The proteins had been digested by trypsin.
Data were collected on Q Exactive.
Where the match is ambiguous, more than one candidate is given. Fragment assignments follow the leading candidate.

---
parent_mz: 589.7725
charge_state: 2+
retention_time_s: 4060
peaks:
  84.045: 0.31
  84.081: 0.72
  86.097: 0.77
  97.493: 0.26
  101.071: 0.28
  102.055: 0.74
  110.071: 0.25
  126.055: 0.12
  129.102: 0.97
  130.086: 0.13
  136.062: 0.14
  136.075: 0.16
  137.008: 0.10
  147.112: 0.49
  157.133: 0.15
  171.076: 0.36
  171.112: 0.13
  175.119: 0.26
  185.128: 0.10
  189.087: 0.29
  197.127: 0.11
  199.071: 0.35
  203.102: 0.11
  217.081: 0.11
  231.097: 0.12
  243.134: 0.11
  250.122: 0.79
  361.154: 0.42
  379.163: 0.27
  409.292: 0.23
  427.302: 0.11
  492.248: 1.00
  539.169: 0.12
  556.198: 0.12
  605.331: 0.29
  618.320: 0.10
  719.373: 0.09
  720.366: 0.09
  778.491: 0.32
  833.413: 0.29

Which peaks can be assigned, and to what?
147.112 [y1], 250.122 [y2], 379.163 [y3], 492.248 [y4], 605.331 [y5], 719.373 [y6], 833.413 [y7], 217.081 [b2], 129.102 [y1-H2O], 130.086 [y1-NH3], 361.154 [y3-H2O], 199.071 [b2-H2O], 556.198 [b5-H2O], 102.055 [a1], 189.087 [a2], 243.134 [internal LE], 84.045 [E-H2O immonium], 84.081 [K-NH3 immonium], 86.097 [L/I immonium]

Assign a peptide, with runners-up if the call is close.
ESENNILECK (confidence 0.99)

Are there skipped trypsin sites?
Count: 0.

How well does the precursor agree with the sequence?
Calculation gives m/z 589.7715, hence an error of +1.6 ppm.